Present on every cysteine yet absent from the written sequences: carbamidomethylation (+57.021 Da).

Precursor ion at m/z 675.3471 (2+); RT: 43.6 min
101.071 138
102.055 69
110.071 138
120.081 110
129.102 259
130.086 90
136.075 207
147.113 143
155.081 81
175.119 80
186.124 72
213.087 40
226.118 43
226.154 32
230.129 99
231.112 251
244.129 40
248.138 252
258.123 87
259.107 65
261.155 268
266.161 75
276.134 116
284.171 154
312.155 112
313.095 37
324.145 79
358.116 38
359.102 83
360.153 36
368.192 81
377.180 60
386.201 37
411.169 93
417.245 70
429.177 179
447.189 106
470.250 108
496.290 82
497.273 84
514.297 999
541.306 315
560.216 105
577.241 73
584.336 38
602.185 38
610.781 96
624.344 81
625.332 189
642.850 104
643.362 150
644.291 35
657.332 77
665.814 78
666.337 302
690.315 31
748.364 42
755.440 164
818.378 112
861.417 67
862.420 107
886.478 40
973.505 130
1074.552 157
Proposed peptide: QFTSMLQPGVNK
Confidence in the match: 0.99
PTMs: none | Molecular formula: C59H96N16O18S | Calculated mass: 1348.6809 Da | Mass error: -0.9 ppm | Cleavages seen: 8 of 11 | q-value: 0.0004 | Observed mass: 1348.680 Da
Fragment assignments: a1 101.071; imm(F) 120.081; y1-H2O 129.102; y1-NH3 130.086; y1 147.113; int. PG 155.081; int. QP 226.118; y2-NH3 244.129; a2 248.138; b2-H2O 258.123; b2-NH3 259.107; y2 261.155; b2 276.134; b3-NH3 360.153; int. PGVN 368.192; b3 377.180; y4 417.245; b4-NH3 447.189; y5-NH3 497.273; y5 514.297; b5-H2O 577.241; y6-NH3 625.332; precursor-H2O^2+ 666.337; y7 755.440; b7-H2O 818.378; y8 886.478; y9 973.505; y10 1074.552

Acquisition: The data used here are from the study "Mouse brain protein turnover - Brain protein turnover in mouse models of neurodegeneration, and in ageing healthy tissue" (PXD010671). The sample was taken from Mus musculus. Recorded for this sample: medium: heavy lysine (13C6-lysine) diet. Proteins were digested with trypsin. Instrument: Q Exactive; fragmentation: HCD.